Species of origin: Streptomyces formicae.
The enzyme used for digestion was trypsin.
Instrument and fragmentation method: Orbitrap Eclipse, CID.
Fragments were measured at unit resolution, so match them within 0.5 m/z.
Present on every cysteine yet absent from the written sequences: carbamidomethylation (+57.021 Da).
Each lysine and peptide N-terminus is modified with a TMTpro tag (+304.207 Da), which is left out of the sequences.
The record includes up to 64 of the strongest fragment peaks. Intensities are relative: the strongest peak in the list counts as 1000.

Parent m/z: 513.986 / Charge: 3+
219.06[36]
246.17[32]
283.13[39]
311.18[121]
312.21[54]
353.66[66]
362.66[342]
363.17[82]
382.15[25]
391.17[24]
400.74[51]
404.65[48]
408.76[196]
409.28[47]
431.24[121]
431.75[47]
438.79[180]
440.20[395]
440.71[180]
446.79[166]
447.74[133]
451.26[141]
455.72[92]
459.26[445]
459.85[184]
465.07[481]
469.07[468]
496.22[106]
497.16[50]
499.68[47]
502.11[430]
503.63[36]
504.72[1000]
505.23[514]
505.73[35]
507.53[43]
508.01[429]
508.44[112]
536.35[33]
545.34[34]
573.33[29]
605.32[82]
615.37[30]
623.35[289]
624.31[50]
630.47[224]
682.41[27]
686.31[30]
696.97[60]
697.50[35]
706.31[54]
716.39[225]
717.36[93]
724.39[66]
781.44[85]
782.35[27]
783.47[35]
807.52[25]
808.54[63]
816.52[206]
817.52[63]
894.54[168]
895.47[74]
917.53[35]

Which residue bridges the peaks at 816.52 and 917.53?
A gap of 101.01 fits threonine (T), residue mass 101.05.

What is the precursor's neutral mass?
The m/z less the proton mass (1.00728), all multiplied by 3, is 1538.936 Da.

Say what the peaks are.
451.26,y1
623.35,y3
724.39,y4
362.66,y4++
455.72,y5++
630.47,b3
816.52,b4
408.76,b4++
917.53,b5
459.26,b5++
545.34,b7++
605.32,y3-H2O
446.79,y5-H2O++
536.35,b7-H2O++
624.31,y3 isotope
817.52,b4 isotope

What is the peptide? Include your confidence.
VLLWTDGK (0.99)